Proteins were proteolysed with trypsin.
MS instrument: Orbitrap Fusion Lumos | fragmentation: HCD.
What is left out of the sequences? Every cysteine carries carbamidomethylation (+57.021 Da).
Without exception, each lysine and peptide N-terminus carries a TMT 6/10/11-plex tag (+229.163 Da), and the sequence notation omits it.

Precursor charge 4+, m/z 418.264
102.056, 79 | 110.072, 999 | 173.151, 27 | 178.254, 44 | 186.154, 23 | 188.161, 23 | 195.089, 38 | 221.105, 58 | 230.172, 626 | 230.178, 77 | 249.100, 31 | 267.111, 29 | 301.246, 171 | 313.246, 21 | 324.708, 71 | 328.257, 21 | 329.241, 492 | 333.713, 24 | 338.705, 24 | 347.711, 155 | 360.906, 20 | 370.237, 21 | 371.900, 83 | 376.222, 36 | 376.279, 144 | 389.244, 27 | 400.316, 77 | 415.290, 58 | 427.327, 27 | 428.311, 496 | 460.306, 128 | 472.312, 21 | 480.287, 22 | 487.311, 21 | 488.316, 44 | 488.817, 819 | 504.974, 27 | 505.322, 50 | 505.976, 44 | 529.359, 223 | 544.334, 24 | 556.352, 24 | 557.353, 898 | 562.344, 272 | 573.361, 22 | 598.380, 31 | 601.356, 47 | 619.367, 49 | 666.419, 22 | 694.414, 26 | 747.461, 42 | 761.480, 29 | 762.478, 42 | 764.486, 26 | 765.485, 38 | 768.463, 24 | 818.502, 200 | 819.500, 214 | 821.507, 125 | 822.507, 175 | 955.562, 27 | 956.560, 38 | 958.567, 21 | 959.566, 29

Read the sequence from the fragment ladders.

The uncharged mass of the precursor at m/z 418.264 (4+) is 1669.027 Da.

Reading from the C-terminal end, the y series starts at water plus a proton (19.018):
y1 376.279: +357.261 = K(+229.16)
y2 505.322: +129.043 = E
y3 562.344: +57.022 = G
Going from the last y ion to the whole peptide (MH+): 1107.69 = an unread stretch

For the b series, read from the N-terminus and start from a proton (1.007):
b1 329.241: +328.234 = V with the terminal +229.16
b2 428.311: +99.070 = V
b3 557.353: +129.042 = E
b4 694.414: +137.061 = H

Between the cleavages of b 694.414 and y 562.344, by the precursor mass: 414.28 = a gap that fits G + K(+229.16) (order open)

What the steps support is VVEH[414.28]GEK; they leave the rest open.

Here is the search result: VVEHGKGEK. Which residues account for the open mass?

GK[+229.1629] weighs 414.279, for the gap of 414.28.
The whole peptide comes to 1669.013 Da, against 1669.027 measured.

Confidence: secure, 99%
Assignments: y1 (376.279), y2 (505.322), y3 (562.344), y4²⁺ (460.306), y5²⁺ (488.817), y6³⁺ (371.900), b1 (329.241), b2 (428.311), b3 (557.353), b4 (694.414), b4²⁺ (347.711), b5²⁺ (376.222), b6³⁺ (370.237), b7³⁺ (389.244), y2-H2O (487.311), y3-H2O (544.334), b4-H2O²⁺ (338.705), a1 (301.246), a2 (400.316), a3 (529.359), a4 (666.419), int HG (195.089), int EH-H2O (249.100), int EH (267.111), int GK (415.290), int GKG (472.312), int GKGE (601.356), imm E (102.056), imm H (110.072), tag ion (230.172)